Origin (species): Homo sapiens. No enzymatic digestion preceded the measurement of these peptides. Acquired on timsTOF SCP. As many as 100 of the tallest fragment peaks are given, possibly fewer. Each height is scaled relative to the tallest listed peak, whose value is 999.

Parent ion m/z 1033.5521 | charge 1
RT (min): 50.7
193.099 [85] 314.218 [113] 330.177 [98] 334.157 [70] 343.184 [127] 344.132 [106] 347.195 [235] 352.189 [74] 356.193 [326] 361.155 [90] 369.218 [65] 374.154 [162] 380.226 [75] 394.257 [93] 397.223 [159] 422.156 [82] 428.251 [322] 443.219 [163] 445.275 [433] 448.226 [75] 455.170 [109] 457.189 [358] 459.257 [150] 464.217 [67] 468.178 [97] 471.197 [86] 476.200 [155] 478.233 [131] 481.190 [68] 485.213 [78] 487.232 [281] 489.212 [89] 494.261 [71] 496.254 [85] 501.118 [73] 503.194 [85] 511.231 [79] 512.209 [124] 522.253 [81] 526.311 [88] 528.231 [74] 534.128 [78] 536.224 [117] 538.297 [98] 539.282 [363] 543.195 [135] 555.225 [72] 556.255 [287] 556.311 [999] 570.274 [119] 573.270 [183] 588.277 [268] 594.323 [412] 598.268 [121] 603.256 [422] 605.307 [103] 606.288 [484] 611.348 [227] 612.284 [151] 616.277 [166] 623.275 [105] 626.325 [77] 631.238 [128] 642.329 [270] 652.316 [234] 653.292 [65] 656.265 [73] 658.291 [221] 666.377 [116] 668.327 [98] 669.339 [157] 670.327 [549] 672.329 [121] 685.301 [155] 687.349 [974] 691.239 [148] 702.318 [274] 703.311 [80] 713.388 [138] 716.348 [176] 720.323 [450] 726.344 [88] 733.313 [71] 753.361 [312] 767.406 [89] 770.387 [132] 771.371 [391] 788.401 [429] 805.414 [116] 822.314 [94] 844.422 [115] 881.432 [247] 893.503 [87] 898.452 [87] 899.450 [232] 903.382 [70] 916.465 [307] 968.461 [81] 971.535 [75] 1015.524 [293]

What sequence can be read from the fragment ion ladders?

Neutral mass 1032.545 Da (precursor m/z 1033.5521, 1+).

Beginning at water plus a proton (19.018), read the y ions from the C-terminus:
y? 347.195: +328.177 = a gap of unknown composition
y? 478.233: +131.038 = M
y? 606.288: +128.055 = Q
y? 720.323: +114.035 = N
The gap from the last y ion to the whole peptide (MH+) is 313.23, which corresponds to a gap of unknown composition

Here is the b series, read from the N-terminus and starting from a proton (1.007):
b? 428.251: +427.244 = a gap of unknown composition
b? 556.311: +128.060 = Q
b? 687.349: +131.038 = M
b? 788.401: +101.052 = T
b? 916.465: +128.064 = Q
Spacing between the final b ion and MH+ minus water: 99.08 = V

Partial sequence: (313.23 Da)NQMTQV.

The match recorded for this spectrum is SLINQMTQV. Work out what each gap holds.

313.23 Da is SLI, whose residues add up to 313.200.
Total: 1032.527 Da calculated, 1032.545 Da from the precursor.

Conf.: high
Assignments: y3 347.195, y4 478.233, y5 606.288, y6 720.323, b4 428.251, b5 556.311, b6 687.349, b7 788.401, b8 916.465, y5-H2O 588.277, y6-H2O 702.318, y6-NH3 703.311, b5-H2O 538.297, b5-NH3 539.282, b6-H2O 669.339, b6-NH3 670.327, b7-H2O 770.387, b7-NH3 771.371, b8-H2O 898.452, b8-NH3 899.450, parent-H2O 1015.524, int. INQ 356.193, int. QMT 361.155, int. NQM 374.154, int. INQM 487.232, int. QMTQ 489.212